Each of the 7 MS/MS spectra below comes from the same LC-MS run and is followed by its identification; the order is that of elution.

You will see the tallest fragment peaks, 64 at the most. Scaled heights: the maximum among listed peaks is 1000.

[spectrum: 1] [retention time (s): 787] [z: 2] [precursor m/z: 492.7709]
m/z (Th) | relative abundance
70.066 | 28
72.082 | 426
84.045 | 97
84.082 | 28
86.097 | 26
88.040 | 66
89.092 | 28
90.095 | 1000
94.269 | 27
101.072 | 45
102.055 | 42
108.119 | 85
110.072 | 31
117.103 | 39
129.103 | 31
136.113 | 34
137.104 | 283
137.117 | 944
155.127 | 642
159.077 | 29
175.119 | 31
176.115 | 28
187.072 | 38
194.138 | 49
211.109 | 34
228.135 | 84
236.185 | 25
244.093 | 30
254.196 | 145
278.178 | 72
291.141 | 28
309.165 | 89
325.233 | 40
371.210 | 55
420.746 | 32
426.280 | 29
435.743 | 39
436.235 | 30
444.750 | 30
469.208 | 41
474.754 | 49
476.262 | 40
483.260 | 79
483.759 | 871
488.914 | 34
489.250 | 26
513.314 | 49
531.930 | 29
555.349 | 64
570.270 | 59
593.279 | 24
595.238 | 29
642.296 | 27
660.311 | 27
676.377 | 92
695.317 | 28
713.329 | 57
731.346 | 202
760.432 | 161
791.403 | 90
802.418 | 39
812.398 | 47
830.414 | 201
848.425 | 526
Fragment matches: 155.127 -> y1 +K(+8), 254.196 -> y2 +V, 325.233 -> y3 +A, 426.280 -> y4 +T, 513.314 -> y5 +S, 676.377 -> y6 +Y, 791.403 -> y7 +D, 848.425 -> y8 +G, 194.138 -> b2 +K(+8)G, 309.165 -> b3 +D, 660.311 -> b6 +YST, 731.346 -> b7 +A, 830.414 -> b8 +V, 137.117 -> y1-H2O, 236.185 -> y2-H2O, 642.296 -> b6-H2O, 713.329 -> b7-H2O, 812.398 -> b8-H2O, 802.418 -> a8, 72.082 -> imm(V), 88.040 -> imm(D)
Leading candidate: K(+8)GDYSTAVK(+8) (firm, 99%)
Mods: a heavy SILAC label on K1 and a heavy SILAC label on K9; Calculated monoisotopic mass: 983.5259 Da; Bonds covered: 8 of 8; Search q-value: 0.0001; From protein: Stress-induced-phosphoprotein 1 (Stip1, Q9VPN5); Neutral mass: 983.527 Da

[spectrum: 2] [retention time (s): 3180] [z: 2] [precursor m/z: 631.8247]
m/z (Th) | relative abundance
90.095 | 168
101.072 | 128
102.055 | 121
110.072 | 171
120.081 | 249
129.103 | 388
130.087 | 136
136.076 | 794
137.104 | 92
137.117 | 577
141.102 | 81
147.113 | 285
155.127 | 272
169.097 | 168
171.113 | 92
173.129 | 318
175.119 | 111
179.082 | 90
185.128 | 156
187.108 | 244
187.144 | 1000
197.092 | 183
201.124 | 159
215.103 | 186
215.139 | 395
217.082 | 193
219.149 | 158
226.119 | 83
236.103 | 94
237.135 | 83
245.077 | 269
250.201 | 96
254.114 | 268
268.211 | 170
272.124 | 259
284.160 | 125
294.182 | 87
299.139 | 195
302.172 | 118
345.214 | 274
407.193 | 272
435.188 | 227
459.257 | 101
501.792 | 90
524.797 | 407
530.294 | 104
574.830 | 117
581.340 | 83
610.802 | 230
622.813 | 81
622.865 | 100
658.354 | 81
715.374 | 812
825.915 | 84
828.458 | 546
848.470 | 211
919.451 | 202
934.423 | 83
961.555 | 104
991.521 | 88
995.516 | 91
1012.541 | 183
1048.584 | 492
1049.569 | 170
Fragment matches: 147.113 -> y1 +K, 345.214 -> y3 +PT, 459.257 -> y4 +N, 530.294 -> y5 +A, 658.354 -> y6 +Q, 715.374 -> y7 +G, 828.458 -> y8 +L, 991.521 -> y9 +Y, 215.103 -> b2 +(ac)-AT, 272.124 -> b3 +G, 435.188 -> b4 +Y, 129.103 -> y1-H2O, 130.087 -> y1-NH3, 197.092 -> b2-H2O, 254.114 -> b3-H2O, 187.108 -> a2, 407.193 -> a4, 622.813 -> p-H2O++, 101.072 -> imm(Q), 136.076 -> imm(Y)
Leading candidate: (ac)-ATGYLGQANPTK (good, 85%)
Mods: acetylation on the N-terminus; Calculated monoisotopic mass: 1261.6303 Da; Bonds covered: 9 of 11; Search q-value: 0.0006; Neutral mass: 1261.635 Da

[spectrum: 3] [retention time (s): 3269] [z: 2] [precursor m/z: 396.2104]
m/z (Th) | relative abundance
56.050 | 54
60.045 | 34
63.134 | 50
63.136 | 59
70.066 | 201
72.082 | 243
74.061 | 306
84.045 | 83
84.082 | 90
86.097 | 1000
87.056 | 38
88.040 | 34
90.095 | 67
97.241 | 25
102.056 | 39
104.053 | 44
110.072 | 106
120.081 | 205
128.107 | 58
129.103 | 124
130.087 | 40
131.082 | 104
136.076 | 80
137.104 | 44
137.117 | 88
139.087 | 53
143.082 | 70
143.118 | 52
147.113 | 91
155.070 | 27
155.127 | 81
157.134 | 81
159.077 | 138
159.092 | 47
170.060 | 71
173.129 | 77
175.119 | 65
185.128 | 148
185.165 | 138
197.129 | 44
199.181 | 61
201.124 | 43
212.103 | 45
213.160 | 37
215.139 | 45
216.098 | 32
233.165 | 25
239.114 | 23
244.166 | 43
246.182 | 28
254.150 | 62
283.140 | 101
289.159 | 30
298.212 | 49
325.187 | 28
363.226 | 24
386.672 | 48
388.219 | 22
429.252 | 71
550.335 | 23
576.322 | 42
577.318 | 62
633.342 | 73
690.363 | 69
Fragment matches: 185.128 -> y1 +R(+10), 298.212 -> y2 +L, 429.252 -> y3 +M, 576.322 -> y4 +F, 633.342 -> y5 +G, 690.363 -> y6 +G, 159.077 -> b2 +TG, 216.098 -> b3 +G, 74.061 -> a1, 131.082 -> a2, 86.097 -> imm(L/I), 104.053 -> imm(M), 120.081 -> imm(F)
Leading candidate: TGGFMLR(+10) (good, 90%)
Mods: a heavy SILAC label on R7; Calculated monoisotopic mass: 790.4035 Da; Bonds covered: 6 of 6; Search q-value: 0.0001; From protein: Protein spartin (spartin, Q9VN45); Neutral mass: 790.406 Da

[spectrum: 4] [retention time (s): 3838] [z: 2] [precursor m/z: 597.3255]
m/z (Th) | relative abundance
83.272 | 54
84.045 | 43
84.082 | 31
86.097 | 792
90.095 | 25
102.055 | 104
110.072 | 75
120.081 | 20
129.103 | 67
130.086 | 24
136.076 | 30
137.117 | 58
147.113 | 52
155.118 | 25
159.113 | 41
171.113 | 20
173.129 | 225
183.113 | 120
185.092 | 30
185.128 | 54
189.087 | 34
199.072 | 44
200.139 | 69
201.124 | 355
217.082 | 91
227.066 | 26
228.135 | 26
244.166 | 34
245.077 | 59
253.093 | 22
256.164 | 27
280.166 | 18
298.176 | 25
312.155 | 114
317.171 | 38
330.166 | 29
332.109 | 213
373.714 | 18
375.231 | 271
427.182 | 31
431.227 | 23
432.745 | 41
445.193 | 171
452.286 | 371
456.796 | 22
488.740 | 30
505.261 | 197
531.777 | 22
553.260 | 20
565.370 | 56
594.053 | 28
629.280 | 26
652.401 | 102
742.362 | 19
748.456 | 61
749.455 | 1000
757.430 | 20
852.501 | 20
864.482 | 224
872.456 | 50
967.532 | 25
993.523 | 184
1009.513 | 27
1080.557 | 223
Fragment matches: 185.128 -> y1 +R(+10), 256.164 -> y2 +A, 452.286 -> y4 +PV, 565.370 -> y5 +L, 652.401 -> y6 +S, 749.455 -> y7 +P, 375.231 -> y7++, 864.482 -> y8 +D, 432.745 -> y8++, 993.523 -> y9 +E, 1080.557 -> y10 +S, 201.124 -> b2 +IS, 330.166 -> b3 +E, 445.193 -> b4 +D, 629.280 -> b6 +PS, 742.362 -> b7 +L, 1009.513 -> b10 +PVA, 531.777 -> y10-H2O++, 183.113 -> b2-H2O, 312.155 -> b3-H2O, 427.182 -> b4-H2O, 173.129 -> a2, 171.113 -> internal VA, 185.092 -> internal PS, 189.087 -> internal SE-CO, 199.072 -> internal SE-H2O, 217.082 -> internal SE, 227.066 -> internal ED-H2O, 245.077 -> internal ED, 280.166 -> internal PSL-H2O, 298.176 -> internal PSL, 332.109 -> internal SED, 84.045 -> imm(E-H2O), 86.097 -> imm(L/I), 102.055 -> imm(E)
Leading candidate: ISEDPSLPVAR(+10) (firm, 99%)
Mods: a heavy SILAC label on R11; Calculated monoisotopic mass: 1192.6327 Da; Bonds covered: 9 of 10; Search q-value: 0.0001; From protein: Asparagine--tRNA ligase, cytoplasmic (AsnRS, Q9V434); Neutral mass: 1192.636 Da

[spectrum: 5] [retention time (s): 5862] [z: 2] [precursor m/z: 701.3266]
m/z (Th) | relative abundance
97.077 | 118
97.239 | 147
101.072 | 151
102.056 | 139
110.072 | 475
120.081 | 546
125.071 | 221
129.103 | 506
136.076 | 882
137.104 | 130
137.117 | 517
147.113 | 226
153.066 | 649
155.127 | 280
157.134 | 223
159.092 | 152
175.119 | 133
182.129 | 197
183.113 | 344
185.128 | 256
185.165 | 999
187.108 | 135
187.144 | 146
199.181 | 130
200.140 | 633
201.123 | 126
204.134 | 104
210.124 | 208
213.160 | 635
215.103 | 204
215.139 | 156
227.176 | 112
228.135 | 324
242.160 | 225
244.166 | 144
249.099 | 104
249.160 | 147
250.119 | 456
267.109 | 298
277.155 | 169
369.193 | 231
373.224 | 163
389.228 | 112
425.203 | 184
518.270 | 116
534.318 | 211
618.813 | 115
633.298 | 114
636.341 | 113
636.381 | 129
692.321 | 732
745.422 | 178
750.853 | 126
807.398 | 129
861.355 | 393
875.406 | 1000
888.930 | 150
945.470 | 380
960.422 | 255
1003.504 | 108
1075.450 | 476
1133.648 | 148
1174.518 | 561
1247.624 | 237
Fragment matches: 155.127 -> y1 +K(+8), 242.160 -> y2 +S, 389.228 -> y3 +F, 518.270 -> y4 +E, 633.298 -> y5 +D, 861.355 -> y6 +C(nem), 960.422 -> y7 +V, 1075.450 -> y8 +D, 1174.518 -> y9 +V, 228.135 -> b2 +QV, 137.117 -> y1-H2O, 210.124 -> b2-H2O, 425.203 -> b4-NH3, 101.072 -> a1, 200.140 -> a2, 692.321 -> p-H2O++, 102.056 -> imm(E), 120.081 -> imm(F)
Leading candidate: QVVDVC(nem)DEFSK(+8) (firm, 99%)
Mods: N-ethylmaleimide on C6 and a heavy SILAC label on K11; Calculated monoisotopic mass: 1400.6373 Da; Bonds covered: 9 of 10; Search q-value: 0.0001; Neutral mass: 1400.639 Da

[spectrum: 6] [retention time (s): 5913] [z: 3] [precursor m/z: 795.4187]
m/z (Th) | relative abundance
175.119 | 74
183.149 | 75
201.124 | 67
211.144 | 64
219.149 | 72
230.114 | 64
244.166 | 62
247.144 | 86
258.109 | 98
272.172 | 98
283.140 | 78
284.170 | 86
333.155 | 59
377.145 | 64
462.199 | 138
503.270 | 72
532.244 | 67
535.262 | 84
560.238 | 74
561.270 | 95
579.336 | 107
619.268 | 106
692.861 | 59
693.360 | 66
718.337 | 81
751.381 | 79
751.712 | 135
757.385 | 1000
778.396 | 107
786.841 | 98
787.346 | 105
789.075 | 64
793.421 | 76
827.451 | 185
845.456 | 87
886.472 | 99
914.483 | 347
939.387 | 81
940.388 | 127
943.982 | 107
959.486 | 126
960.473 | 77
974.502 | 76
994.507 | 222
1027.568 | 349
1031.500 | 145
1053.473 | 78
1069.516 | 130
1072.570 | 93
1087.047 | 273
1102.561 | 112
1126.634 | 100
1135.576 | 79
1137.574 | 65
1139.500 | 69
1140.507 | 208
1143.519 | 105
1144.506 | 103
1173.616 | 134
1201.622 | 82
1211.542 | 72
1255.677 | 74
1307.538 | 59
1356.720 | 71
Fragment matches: 845.456 -> y7, 974.502 -> y8 +E, 1102.561 -> y9 +Q, 1201.622 -> y10 +V, 793.421 -> y14++, 886.472 -> y16++ +SV, 943.982 -> y17++ +D, 994.507 -> y18++ +T, 1087.047 -> y20++ +GQ, 1135.576 -> y21++ +P, 757.385 -> y21+++, 211.144 -> b2 +IP, 1069.516 -> b11, 827.451 -> y7-H2O, 183.149 -> a2, 789.075 -> p-H2O+++, 283.140 -> internal PGQ
Leading candidate: IPGQTDSVAEALVQESQQAQRK isolated at M+1 (firm, 99%)
Mods: none; Calculated monoisotopic mass: 2382.2139 Da; Bonds covered: 11 of 21; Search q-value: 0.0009; From protein: GH07340p (Dmel\CG7556, Q9VWL4); Neutral mass: 2383.234 Da (M+1 peak)

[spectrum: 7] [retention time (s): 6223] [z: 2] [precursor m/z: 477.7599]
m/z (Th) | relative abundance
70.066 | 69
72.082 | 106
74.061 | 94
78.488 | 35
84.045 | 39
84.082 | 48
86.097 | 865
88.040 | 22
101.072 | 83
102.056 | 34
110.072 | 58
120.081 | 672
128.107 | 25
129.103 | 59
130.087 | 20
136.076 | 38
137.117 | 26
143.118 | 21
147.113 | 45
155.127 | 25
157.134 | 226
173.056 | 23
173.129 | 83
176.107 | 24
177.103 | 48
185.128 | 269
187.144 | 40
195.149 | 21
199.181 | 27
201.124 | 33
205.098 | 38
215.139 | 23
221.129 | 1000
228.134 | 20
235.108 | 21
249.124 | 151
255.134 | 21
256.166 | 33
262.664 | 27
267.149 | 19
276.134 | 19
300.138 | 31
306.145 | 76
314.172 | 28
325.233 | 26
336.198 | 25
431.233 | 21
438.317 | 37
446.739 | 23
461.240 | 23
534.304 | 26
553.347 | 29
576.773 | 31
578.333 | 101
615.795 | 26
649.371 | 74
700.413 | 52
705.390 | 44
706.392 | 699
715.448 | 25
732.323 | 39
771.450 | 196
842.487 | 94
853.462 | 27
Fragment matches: 185.128 -> y1 +R(+10), 578.333 -> y4 +VFF, 649.371 -> y5 +A, 706.392 -> y6 +G, 853.462 -> y7 +F, 249.124 -> b2 +TF, 306.145 -> b3 +G, 74.061 -> a1, 221.129 -> a2, 177.103 -> internal FG-CO, 205.098 -> internal FG, 228.134 -> internal GAV, 276.134 -> internal FGA, 72.082 -> imm(V), 120.081 -> imm(F)
Leading candidate: TFGAVFFR(+10) (firm, 98%)
Mods: a heavy SILAC label on R8; Calculated monoisotopic mass: 953.4999 Da; Bonds covered: 5 of 7; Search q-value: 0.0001; From protein: LD15323p (Snx17, Q9VL28); Neutral mass: 953.505 Da

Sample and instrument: The origin of the sample is Drosophila melanogaster. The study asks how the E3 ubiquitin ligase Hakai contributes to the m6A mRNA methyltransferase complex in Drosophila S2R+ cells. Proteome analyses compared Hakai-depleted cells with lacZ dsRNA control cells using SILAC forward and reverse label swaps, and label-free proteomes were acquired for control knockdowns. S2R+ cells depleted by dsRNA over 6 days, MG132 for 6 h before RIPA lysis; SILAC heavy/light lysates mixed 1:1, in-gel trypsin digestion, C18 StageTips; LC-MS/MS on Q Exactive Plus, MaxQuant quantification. Recorded for this sample: strain: S2R+; material: cells; silac mix: Hakai knockdown (heavy) vs lacZ control knockdown (light), forward. The digestion used trypsin. The instrument in this experiment was Q Exactive Plus; ions were fragmented by HCD.